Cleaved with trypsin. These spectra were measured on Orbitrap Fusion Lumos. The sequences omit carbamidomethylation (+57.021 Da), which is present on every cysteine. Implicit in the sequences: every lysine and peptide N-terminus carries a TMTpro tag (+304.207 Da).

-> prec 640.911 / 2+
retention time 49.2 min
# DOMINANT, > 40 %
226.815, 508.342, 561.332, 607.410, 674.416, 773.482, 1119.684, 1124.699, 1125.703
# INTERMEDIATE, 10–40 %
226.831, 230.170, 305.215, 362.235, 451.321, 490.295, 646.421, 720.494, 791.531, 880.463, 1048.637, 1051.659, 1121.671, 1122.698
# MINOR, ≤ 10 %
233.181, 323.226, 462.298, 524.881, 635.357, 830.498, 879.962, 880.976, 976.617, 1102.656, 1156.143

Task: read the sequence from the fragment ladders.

The precursor ion at m/z 640.911 carries charge 2+, so its neutral mass is 1279.807 Da.

In the y series, reading runs from the C-terminus and begins at water plus a proton (19.018):
y1 451.321: +432.303 = K(+304.21)
y2 508.342: +57.021 = G
y3 607.410: +99.068 = V
y4 720.494: +113.084 = L/I
y5 791.531: +71.037 = A
Delta (MH+ - last y): 489.28 = a gap that fits A + N, or G + Q, after taking off the terminal +304.21 (order open)

We read the b series from the N-terminus, starting from a proton (1.007):
b1 362.235: +361.228 = G with the terminal +304.21
b2 490.295: +128.060 = Q
b3 561.332: +71.037 = A
b4 674.416: +113.084 = L/I
b5 773.482: +99.066 = V
b6 830.498: +57.016 = G
Spacing between the final b ion and MH+ minus water: 432.31 = K(+304.21)

GQALVGK, calculated mass 1279.811 Da, is the peptide that was matched. Note that the steps do not separate L from I.

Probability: 99%
Interpreted peaks: 305.215 is cleaved tag, 362.235 is b1, 451.321 is y1, 462.298 is a2, 490.295 is b2, 508.342 is y2, 561.332 is b3, 607.410 is y3, 646.421 is a4, 674.416 is b4, 720.494 is y4, 773.482 is b5, 791.531 is y5, 830.498 is b6